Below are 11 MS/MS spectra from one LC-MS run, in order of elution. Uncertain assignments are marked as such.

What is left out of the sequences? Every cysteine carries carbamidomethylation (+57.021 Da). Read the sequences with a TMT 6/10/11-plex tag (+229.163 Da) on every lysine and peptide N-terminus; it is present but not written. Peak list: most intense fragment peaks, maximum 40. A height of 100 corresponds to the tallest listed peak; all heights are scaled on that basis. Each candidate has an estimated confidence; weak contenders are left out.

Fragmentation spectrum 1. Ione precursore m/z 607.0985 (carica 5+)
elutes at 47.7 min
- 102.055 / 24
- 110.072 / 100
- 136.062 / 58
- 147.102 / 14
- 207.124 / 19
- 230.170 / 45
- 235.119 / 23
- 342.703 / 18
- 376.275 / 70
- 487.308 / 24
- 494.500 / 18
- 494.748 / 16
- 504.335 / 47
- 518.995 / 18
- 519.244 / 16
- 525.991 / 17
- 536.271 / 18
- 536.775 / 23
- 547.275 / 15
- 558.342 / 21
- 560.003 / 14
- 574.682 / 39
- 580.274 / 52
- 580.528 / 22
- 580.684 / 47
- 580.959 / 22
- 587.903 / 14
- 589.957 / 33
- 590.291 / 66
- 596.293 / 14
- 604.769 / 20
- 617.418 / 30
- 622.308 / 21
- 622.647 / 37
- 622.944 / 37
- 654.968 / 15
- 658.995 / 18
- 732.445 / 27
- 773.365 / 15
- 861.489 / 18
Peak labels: 102.055 -> imm E, 110.072 -> imm H, 230.170 -> whole tag, 342.703 -> b4-H3PO4++, 376.275 -> y1, 487.308 -> y2-NH3, 504.335 -> y2, 536.271 -> b8-H3PO4++, 536.775 -> b8-H3PO4++ iso1, 604.769 -> b9-H2O++, 617.418 -> y3, 654.968 -> b15+++, 732.445 -> y4, 861.489 -> y5
First choice: RTQS[Phospho]SGQDGRPQEEPHAEDLQK
P(correct): 0.60
Alternative assignments: RT[Phospho]QSSGQDGRPQEEPHAEDLQK, probability 0.20; RTQSS[Phospho]GQDGRPQEEPHAEDLQK, probability 0.05

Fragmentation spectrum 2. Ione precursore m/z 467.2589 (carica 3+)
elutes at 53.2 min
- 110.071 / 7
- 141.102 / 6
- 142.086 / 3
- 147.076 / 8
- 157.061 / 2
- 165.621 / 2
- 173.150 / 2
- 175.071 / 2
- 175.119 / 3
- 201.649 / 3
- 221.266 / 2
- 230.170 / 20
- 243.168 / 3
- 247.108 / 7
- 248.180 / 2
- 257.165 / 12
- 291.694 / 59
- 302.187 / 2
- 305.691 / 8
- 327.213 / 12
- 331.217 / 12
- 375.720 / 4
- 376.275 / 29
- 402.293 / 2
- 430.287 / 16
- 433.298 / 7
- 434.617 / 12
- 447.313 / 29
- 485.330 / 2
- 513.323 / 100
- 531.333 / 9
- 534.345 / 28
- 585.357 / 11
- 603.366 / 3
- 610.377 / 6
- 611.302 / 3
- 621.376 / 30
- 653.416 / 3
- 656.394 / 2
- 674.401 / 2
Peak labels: 147.076 -> int SS-CO, 157.061 -> int SS-H2O, 175.071 -> int SS, 230.170 -> whole tag, 302.187 -> y4-H2O++, 331.217 -> b1, 376.275 -> y1, 402.293 -> a2, 430.287 -> b2, 447.313 -> y2, 513.323 -> b3-H3PO4, 534.345 -> y3, 603.366 -> y4-H2O, 610.377 -> b4-H3PO4, 611.302 -> b3, 621.376 -> y4, 674.401 -> y5-H2O
First choice: TVT[Phospho]PASSAK
P(correct): 0.99

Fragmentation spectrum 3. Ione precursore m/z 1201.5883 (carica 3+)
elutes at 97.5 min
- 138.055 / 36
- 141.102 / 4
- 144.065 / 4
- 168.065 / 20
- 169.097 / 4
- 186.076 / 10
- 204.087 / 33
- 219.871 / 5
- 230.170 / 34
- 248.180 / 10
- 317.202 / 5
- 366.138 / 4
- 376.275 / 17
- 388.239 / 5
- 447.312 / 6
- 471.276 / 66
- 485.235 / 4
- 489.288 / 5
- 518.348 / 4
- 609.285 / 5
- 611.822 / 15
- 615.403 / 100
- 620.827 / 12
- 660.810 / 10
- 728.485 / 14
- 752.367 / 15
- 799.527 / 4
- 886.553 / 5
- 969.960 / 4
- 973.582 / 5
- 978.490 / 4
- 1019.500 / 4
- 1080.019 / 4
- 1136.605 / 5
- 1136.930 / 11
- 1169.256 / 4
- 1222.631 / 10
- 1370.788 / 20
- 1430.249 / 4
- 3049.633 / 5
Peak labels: 141.102 -> int PA-CO, 169.097 -> int PA, 230.170 -> whole tag, 317.202 -> b1, 376.275 -> y1, 388.239 -> b2, 447.312 -> y2, 471.276 -> b3-H2O, 485.235 -> int PATQS, 489.288 -> b3, 518.348 -> y3, 615.403 -> y4, 620.827 -> b11-H3PO4++, 660.810 -> b11-H2O++, 728.485 -> y5, 799.527 -> y6, 886.553 -> y7, 973.582 -> y8, 1370.788 -> y12
First choice: SATPATDGRAT[Phospho]PATEES[Phospho]TVPATQSSALPAAK
P(correct): 0.15
Alternative assignments: SATPAT[Phospho]DGRAT[Phospho]PATEESTVPATQSSALPAAK, probability 0.10; SATPATDGRAT[Phospho]PATEEST[Phospho]VPATQSSALPAAK, probability 0.10; SATPAT[Phospho]DGRATPATEES[Phospho]TVPATQSSALPAAK, probability 0.10

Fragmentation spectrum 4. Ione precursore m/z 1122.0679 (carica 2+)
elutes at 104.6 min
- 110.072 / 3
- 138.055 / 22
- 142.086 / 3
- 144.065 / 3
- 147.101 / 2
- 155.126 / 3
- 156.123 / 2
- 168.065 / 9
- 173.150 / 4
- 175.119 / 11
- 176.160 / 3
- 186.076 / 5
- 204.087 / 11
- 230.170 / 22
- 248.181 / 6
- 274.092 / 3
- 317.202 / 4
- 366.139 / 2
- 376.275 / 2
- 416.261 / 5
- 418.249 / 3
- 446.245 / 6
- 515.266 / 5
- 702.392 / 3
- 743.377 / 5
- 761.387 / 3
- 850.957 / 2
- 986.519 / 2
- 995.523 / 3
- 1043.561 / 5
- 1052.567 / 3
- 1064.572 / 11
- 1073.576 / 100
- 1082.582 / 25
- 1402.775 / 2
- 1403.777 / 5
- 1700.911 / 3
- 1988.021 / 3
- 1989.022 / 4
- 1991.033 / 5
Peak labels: 175.119 -> y1, 230.170 -> whole tag, 317.202 -> b1, 416.261 -> y3, 418.249 -> a2, 446.245 -> b2, 515.266 -> b3-H3PO4, 743.377 -> b5-H3PO4, 1402.775 -> y9
First choice: SES[Phospho]LDEEEKLELQR
P(correct): 0.90

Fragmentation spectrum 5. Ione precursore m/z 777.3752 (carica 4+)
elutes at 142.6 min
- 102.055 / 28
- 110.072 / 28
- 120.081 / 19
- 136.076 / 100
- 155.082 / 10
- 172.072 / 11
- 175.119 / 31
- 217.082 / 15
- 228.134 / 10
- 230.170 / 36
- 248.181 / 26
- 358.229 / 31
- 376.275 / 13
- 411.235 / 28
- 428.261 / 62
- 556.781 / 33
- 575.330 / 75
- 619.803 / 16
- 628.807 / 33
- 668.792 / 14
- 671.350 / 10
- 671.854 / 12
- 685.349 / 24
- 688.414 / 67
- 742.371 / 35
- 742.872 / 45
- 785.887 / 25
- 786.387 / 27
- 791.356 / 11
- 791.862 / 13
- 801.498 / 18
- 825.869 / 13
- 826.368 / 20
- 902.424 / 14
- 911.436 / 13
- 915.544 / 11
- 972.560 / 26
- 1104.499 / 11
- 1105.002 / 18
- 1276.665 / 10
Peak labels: 102.055 -> imm E, 120.081 -> imm F, 136.076 -> imm Y, 155.082 -> int PG, 172.072 -> int GN, 175.119 -> y1, 217.082 -> int TD, 228.134 -> int IN, 230.170 -> whole tag, 358.229 -> b1, 411.235 -> y4-NH3, 428.261 -> y4, 556.781 -> b8-H3PO4++, 575.330 -> y5, 628.807 -> b10-H3PO4++, 668.792 -> b10-H2O++, 685.349 -> b11-H3PO4++, 688.414 -> y6, 742.371 -> b12-H3PO4++, 742.872 -> b12-H3PO4++ iso1, 785.887 -> b13-H3PO4++, 786.387 -> b13-H3PO4++ iso1, 791.356 -> b12++, 791.862 -> b12++ iso1, 801.498 -> y7, 825.869 -> b13-H2O++, 826.368 -> b13-NH3++, 915.544 -> y8, 972.560 -> y9, 1104.499 -> b19-H3PO4++, 1105.002 -> b19-H3PO4++ iso1
First choice: QPSRES[Phospho]TDGSINSYSSEGNLIFPGVR
P(correct): 0.40
Alternative assignments: QPS[Phospho]RESTDGSINSYSSEGNLIFPGVR, probability 0.35; QPSREST[Phospho]DGSINSYSSEGNLIFPGVR, probability 0.20; QPSRESTDGS[Phospho]INSYSSEGNLIFPGVR, probability 0.05

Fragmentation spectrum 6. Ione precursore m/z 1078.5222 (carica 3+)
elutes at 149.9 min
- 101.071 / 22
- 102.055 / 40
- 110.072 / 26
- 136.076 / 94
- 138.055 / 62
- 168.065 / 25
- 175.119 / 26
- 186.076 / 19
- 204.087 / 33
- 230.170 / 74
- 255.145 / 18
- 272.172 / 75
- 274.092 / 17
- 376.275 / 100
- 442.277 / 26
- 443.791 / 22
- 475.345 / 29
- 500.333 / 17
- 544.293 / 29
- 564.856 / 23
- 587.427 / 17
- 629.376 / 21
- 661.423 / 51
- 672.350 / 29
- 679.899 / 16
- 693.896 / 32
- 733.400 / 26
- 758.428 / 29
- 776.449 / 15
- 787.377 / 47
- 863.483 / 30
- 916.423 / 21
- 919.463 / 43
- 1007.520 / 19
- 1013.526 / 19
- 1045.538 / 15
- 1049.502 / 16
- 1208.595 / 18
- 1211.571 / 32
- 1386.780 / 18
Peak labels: 101.071 -> imm Q, 102.055 -> imm E, 136.076 -> imm Y, 230.170 -> whole tag, 376.275 -> y1, 443.791 -> b4++, 475.345 -> y2, 500.333 -> b5++, 564.856 -> b6++, 587.427 -> b1, 629.376 -> b7++, 661.423 -> y3, 693.896 -> b8++, 776.449 -> y4, 863.483 -> y5, 1386.780 -> b8
First choice: KVAELEEEQS[Phospho]QGSS[Phospho]SYSDWVK
P(correct): 0.15
Alternative assignments: KVAELEEEQSQGS[Phospho]S[Phospho]SYSDWVK, probability 0.10; KVAELEEEQS[Phospho]QGSSS[Phospho]YSDWVK, probability 0.10; KVAELEEEQSQGS[Phospho]SS[Phospho]YSDWVK, probability 0.10

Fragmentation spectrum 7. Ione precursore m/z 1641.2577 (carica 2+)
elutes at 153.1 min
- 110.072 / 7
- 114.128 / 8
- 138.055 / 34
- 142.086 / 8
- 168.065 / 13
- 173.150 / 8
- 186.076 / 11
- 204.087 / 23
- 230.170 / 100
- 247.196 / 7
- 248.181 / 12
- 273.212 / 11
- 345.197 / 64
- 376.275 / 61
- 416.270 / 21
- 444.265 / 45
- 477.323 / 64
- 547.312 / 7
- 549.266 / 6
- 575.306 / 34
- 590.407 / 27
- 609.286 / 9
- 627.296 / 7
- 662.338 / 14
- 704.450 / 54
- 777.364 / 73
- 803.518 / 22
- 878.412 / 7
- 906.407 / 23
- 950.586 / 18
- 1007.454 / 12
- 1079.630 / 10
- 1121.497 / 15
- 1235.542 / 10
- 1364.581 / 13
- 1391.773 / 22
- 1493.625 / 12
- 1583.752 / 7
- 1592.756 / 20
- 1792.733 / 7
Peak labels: 230.170 -> whole tag, 345.197 -> b1, 376.275 -> y1, 416.270 -> a2, 444.265 -> b2, 477.323 -> y2, 547.312 -> a3, 575.306 -> b3, 590.407 -> y3, 662.338 -> b4, 704.450 -> y4, 777.364 -> b5, 803.518 -> y5, 878.412 -> a6, 906.407 -> b6, 950.586 -> y6, 1007.454 -> b7, 1079.630 -> y7, 1121.497 -> b8, 1235.542 -> b9, 1364.581 -> b10, 1391.773 -> y10, 1493.625 -> b11, 1792.733 -> b14-H3PO4
First choice: DVMSDETNNEETES[Phospho]PSQEFVNITK
P(correct): 0.90
Alternative assignments: DVMSDETNNEET[Phospho]ESPSQEFVNITK, probability 0.10

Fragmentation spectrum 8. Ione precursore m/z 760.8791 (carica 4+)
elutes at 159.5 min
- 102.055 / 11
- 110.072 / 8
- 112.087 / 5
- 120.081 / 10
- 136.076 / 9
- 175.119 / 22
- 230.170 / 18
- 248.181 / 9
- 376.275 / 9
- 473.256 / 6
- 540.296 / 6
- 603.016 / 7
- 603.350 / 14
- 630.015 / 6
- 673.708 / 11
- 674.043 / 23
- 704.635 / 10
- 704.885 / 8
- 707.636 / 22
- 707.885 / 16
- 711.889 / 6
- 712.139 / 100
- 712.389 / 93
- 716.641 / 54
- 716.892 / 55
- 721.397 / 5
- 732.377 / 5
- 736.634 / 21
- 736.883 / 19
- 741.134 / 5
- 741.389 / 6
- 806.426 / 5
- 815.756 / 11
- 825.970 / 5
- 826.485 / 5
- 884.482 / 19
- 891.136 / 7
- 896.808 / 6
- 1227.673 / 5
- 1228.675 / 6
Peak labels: 102.055 -> imm E, 112.087 -> imm R-NH3, 120.081 -> imm F, 175.119 -> y1, 230.170 -> whole tag, 473.256 -> b3-H3PO4, 603.016 -> y15+++, 603.350 -> y15+++ iso1, 673.708 -> y17+++, 674.043 -> y17+++ iso1, 825.970 -> y14++, 884.482 -> y7, 1227.673 -> y10, 1228.675 -> y10 iso1
First choice: SS[Phospho]SLGNS[Phospho]PDRGPLRPFVPEQELLR
P(correct): 0.45
Alternative assignments: SSS[Phospho]LGNS[Phospho]PDRGPLRPFVPEQELLR, probability 0.25; S[Phospho]SSLGNS[Phospho]PDRGPLRPFVPEQELLR, probability 0.20

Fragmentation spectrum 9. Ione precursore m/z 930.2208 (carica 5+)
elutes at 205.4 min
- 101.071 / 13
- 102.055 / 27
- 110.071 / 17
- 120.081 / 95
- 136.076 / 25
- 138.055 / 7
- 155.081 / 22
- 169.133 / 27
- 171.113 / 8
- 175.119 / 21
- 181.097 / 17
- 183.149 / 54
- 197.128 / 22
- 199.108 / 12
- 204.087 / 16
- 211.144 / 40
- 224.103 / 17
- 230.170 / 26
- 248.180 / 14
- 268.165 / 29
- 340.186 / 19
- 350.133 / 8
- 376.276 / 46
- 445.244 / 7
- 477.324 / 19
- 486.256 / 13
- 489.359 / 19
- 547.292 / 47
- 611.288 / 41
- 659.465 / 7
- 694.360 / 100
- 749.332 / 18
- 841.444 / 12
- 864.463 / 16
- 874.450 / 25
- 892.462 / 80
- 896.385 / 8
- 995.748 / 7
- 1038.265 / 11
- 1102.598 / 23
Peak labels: 101.071 -> imm Q, 102.055 -> imm E, 110.071 -> imm H, 120.081 -> imm F, 155.081 -> int GP, 169.133 -> int PV-CO, 171.113 -> int VA, 175.119 -> y1, 181.097 -> int PT-H2O, 183.149 -> int PL-CO, 197.128 -> int PV, 199.108 -> int PT, 211.144 -> int PL, 230.170 -> whole tag, 268.165 -> int GPL, 340.186 -> int PLE, 445.244 -> int PLFS, 547.292 -> b3, 611.288 -> y5, 694.360 -> b4, 864.463 -> a6, 874.450 -> b6-H2O, 892.462 -> b6, 896.385 -> y8-H3PO4, 1102.598 -> b8
First choice: TSEFPTPLFSGPLEPVACGSVISEGS[Phospho]PLTEQEESS[Phospho]PSHDR
P(correct): 0.20
Alternative assignments: TSEFPTPLFS[Phospho]GPLEPVACGSVISEGSPLTEQEESS[Phospho]PSHDR, probability 0.10; TSEFPTPLFSGPLEPVACGSVIS[Phospho]EGSPLTEQEESS[Phospho]PSHDR, probability 0.05; TSEFPTPLFSGPLEPVACGS[Phospho]VISEGSPLTEQEESS[Phospho]PSHDR, probability 0.05

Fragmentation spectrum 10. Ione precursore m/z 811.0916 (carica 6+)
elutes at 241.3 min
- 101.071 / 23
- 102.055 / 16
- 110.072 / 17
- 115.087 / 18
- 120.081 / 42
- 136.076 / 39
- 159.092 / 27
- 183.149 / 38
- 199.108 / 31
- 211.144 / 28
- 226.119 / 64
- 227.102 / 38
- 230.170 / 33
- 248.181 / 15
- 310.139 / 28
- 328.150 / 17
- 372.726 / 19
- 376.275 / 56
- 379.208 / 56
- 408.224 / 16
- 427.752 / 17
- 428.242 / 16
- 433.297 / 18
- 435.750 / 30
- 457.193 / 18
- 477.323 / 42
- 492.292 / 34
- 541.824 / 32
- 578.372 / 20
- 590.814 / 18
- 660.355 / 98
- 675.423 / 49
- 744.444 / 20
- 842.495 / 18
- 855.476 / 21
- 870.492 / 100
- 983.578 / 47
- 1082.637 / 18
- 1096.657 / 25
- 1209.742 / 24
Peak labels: 101.071 -> imm Q, 102.055 -> imm E, 110.072 -> imm H, 120.081 -> imm F, 136.076 -> imm Y, 159.092 -> imm W, 183.149 -> int PL-CO, 199.108 -> int PT, 211.144 -> int PL, 226.119 -> int PQ, 227.102 -> int PE, 230.170 -> whole tag, 310.139 -> int PET-H2O, 328.150 -> int PET, 372.726 -> y5-H3PO4++, 376.275 -> y1, 457.193 -> int PETE, 477.323 -> y2, 541.824 -> y8-H3PO4++, 578.372 -> y3, 590.814 -> y8++, 660.355 -> b4, 675.423 -> y4, 744.444 -> y5-H3PO4, 842.495 -> a6, 870.492 -> b6, 983.578 -> b7, 1082.637 -> y8-H3PO4, 1096.657 -> b8, 1209.742 -> b9
First choice: EGPFPLILLPQFGGYWIEGTNHEISSLPETEPLQS[Phospho]PTTK
P(correct): 0.90

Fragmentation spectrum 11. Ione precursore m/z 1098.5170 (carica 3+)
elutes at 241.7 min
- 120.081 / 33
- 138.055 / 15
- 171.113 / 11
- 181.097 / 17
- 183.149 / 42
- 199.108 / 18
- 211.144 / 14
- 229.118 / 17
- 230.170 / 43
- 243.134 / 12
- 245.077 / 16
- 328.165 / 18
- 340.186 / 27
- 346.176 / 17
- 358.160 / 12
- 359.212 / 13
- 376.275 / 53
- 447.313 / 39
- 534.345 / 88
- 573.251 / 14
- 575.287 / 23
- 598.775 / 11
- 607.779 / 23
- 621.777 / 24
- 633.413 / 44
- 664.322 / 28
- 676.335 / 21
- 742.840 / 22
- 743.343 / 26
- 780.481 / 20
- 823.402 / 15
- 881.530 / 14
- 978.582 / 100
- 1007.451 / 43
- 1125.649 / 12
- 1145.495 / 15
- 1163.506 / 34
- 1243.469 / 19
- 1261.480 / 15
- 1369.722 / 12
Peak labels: 120.081 -> imm F, 171.113 -> int PT-CO, 181.097 -> int PT-H2O, 183.149 -> int PI-CO, 199.108 -> int PT, 211.144 -> int PI, 229.118 -> int ID, 230.170 -> whole tag, 243.134 -> int IE, 245.077 -> int DE, 328.165 -> int FPT-H2O, 340.186 -> int PIE, 346.176 -> int FPT, 358.160 -> int IDE, 359.212 -> b1, 376.275 -> y1, 447.313 -> y2, 534.345 -> y3, 575.287 -> b3, 633.413 -> y4, 676.335 -> b4, 780.481 -> y5, 823.402 -> b5, 881.530 -> y6, 978.582 -> y7, 1007.451 -> b7-H3PO4, 1125.649 -> y8, 1261.480 -> b9-H3PO4, 1369.722 -> y10
First choice: ESETFS[Phospho]DSS[Phospho]PIEIIDEFPTFVSAK
P(correct): 0.70
Alternative assignments: ESETFS[Phospho]DS[Phospho]SPIEIIDEFPTFVSAK, probability 0.15; ESETFSDS[Phospho]S[Phospho]PIEIIDEFPTFVSAK, probability 0.15

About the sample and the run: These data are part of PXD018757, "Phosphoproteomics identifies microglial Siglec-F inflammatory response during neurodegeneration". The sample analysed here came from Mus musculus. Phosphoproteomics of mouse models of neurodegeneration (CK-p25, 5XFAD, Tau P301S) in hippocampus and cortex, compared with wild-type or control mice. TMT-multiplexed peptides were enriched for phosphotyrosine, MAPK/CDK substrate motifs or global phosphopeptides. Conditions of this sample: method: TMT labelled, phosphopeptide enrichment, LC-MS/MS. Cleaved with trypsin. MS2 fragmentation method: HCD.